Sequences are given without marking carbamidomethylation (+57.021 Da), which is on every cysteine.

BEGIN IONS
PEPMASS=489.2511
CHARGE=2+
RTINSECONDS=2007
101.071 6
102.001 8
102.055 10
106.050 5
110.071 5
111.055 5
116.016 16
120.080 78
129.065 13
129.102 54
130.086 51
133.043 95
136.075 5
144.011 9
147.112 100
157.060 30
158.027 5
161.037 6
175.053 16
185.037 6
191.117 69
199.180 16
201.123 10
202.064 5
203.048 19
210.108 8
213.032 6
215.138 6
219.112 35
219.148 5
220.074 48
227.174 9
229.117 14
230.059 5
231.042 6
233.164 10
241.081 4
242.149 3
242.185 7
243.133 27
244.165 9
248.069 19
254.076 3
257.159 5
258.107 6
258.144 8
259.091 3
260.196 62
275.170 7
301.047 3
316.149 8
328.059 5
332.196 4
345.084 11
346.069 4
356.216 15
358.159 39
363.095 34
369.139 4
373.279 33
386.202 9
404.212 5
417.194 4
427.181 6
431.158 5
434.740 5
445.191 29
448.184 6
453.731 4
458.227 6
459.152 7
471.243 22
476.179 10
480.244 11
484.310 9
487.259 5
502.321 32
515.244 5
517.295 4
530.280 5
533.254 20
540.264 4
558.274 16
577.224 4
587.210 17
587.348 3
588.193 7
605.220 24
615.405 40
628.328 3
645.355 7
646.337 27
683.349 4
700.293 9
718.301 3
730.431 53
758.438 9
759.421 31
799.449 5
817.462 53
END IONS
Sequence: CSDLEIIK
Assignment confidence: confident
Runners-up: nothing close
Formula: C41H72N10O15S; Bond coverage: 7 of 7; From protein: Myosin heavy chain, striated muscle-like isoform X1 (LOC116299520, A0A6P8IE54); Protein positions: 1260-1267; Stretches of unproven order: none
Marked peaks:
immonium E: 102.055
y1-H2O: 129.102
y1-NH3: 130.086
a1: 133.043
y1: 147.112
int(II-CO): 199.180
int(DL-CO): 201.123
int(LE-CO): 215.138
a2: 220.074
int(II): 227.174
int(DL): 229.117
b2-H2O: 230.059
y2-H2O: 242.185
int(LE): 243.133
b2: 248.069
y2: 260.196
int(SDL): 316.149
b3-H2O: 345.084
int(LEI): 356.216
int(DLE): 358.159
b3: 363.095
y3: 373.279
int(SDLE): 445.191
a4: 448.184
int(DLEI): 471.243
b4: 476.179
precursor-H2O 2+: 480.244
y4-H2O: 484.310
y4: 502.321
a5: 577.224
b5-H2O: 587.210
b5: 605.220
y5: 615.405
b6-H2O: 700.293
b6: 718.301
y6: 730.431
y7-H2O: 799.449
y7: 817.462

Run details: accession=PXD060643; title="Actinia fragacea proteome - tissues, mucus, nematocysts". Taxonomy: Actinia fragacea. Recorded for this sample: extract: SDT buffer protein extract, trypsin digest. Proteins were proteolysed with trypsin. Which instrument and fragmentation? Q Exactive HF and HCD.